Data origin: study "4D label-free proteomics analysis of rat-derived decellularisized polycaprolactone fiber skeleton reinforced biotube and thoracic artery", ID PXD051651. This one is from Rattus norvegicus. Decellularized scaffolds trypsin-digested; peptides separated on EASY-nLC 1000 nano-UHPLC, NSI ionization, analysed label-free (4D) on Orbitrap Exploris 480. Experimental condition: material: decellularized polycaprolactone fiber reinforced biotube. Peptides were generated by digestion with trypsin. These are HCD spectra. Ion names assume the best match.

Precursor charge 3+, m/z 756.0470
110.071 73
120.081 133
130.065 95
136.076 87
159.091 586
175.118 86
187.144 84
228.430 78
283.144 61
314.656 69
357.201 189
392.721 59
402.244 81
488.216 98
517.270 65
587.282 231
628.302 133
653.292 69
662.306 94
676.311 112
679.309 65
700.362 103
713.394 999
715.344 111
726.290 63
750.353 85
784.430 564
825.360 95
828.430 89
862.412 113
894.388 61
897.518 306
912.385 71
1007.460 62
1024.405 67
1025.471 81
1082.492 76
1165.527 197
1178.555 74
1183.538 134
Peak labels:
ion	m/z
y1 +R	175.118
y3 +VQ	402.244
y4 +D	517.270
y6 +PV	713.394
y6^2	357.201
y7 +A	784.430
y7^2	392.721
y8 +L	897.518
b6	726.290
b7 +V	825.360
b8 +S	912.385
b9 +L	1025.471
b10 +G	1082.492
b11 +T	1183.538
b9-H2O	1007.460
b11-H2O	1165.527
b12-H2O^2	676.311
immonium H	110.071
immonium W	159.091
Top candidate: AWHSEDVSLGTWLAPVDVQR [near certain]
Elemental formula: C102H152N28O31 | Intensity explained: 66% | Backbone bonds with an ion: 12 of 19 | Residues the ladder does not order: A1-D6, P15-V16, V18-Q19